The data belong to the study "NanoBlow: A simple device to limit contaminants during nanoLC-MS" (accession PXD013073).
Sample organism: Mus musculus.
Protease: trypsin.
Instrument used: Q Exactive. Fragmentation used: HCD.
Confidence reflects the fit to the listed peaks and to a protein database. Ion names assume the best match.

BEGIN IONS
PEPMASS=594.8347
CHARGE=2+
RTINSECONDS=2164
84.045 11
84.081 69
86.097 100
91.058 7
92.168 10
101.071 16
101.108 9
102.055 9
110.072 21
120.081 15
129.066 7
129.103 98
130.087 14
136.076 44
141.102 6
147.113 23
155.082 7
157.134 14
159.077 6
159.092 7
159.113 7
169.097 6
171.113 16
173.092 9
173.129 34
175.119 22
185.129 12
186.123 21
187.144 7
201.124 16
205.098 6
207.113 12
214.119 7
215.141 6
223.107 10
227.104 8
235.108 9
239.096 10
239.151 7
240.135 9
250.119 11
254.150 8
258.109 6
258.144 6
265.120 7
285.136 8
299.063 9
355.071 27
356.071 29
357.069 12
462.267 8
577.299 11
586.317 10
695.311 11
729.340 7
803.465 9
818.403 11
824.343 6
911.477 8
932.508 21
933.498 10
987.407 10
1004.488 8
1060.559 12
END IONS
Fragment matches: {"175.12": "y1 +R", "462.27": "y4 +SIS", "577.30": "y5 +D", "803.47": "y7 +LI", "932.51": "y8 +E", "1060.56": "y9 +Q", "239.15": "b2-H2O", "240.14": "b2-NH3", "101.11": "a1", "586.32": "precursor-NH3++", "84.05": "E-H2O immonium", "84.08": "K-NH3 immonium", "86.10": "L/I immonium", "101.07": "Q immonium", "102.06": "E immonium"}
Match: KQELIDSISR (confidence 99%)
PTMs: none
Calculated mass: 1187.6510 Da
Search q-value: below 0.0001
Protein: Protein Shroom2 (Shroom2, A2ALU4)
Species: Mus musculus
Measured neutral mass: 1187.655 Da
Residues the ladder does not order: S7-S9